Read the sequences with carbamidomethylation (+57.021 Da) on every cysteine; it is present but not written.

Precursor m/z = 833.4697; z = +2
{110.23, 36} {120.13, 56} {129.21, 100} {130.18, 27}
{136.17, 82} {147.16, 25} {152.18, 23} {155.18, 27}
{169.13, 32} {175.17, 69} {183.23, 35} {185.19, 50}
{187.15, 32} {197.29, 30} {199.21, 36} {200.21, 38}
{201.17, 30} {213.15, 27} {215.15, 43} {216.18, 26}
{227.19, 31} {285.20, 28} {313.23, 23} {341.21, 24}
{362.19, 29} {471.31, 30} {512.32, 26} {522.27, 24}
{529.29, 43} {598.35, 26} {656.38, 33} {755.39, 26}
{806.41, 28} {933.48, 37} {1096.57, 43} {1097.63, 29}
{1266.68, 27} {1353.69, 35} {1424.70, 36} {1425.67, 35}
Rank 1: KLASGLYTW(+3.99)LPTGVR [0.80] or anything else [0.20]
Measured neutral mass: 1664.925 Da
What each peak is:
175.17	y1
529.29	y5
933.48	y8
1096.57	y9
1266.68	y11
1353.69	y12
1424.70	y13
313.23	b3
512.32	y5-NH3
285.20	a3
806.41	a8
136.17	Imm-Y
1097.63	y9 isotope
1425.67	y13 isotope

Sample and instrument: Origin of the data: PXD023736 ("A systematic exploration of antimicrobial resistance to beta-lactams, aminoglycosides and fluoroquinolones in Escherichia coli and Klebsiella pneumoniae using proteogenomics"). Species of origin: Escherichia coli. The sample: material: cell pellet; medium: Mueller-Hinton II broth; time: overnight culture. Peptides were generated by digestion with trypsin. Instrument used: Orbitrap Fusion Lumos. Fragmentation used: HCD. Low-resolution MS/MS; allow 0.5 m/z on fragment masses.